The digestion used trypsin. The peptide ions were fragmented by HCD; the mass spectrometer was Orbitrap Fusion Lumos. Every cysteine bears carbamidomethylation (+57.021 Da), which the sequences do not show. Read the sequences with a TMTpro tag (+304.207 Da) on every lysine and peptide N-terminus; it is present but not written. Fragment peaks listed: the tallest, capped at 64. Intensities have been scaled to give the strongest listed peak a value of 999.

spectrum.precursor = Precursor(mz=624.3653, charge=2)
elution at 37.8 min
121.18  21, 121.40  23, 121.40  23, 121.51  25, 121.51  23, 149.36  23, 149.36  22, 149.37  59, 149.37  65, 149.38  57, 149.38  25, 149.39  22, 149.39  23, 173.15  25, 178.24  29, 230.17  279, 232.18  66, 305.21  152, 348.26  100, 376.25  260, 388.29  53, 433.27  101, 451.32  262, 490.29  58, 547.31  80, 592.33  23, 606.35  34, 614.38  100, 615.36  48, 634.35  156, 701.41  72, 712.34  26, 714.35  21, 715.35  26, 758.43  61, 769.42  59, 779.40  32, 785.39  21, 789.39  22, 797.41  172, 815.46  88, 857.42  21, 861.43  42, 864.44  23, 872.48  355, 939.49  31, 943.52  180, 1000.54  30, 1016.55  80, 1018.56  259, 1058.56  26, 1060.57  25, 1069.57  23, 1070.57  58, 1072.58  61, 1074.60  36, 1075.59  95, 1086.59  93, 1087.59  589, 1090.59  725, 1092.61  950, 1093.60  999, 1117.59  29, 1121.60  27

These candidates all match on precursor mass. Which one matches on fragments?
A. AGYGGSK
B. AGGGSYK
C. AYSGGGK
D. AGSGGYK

Option B, AGGGSYK. Matching the b and y ions to the spectrum gives 6 for A, 12 for B, 4 for C and 8 for D.

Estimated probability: 0.99
Labelled peaks: 305.21 = tag ion, 348.26 = a1, 376.25 = b1, 433.27 = b2, 451.32 = y1, 490.29 = b3, 547.31 = b4, 606.35 = a5, 614.38 = y2, 615.36 = parent-H2O^2, 634.35 = b5, 701.41 = y3, 758.43 = y4, 769.42 = a6, 779.40 = b6-H2O, 797.41 = b6, 815.46 = y5, 872.48 = y6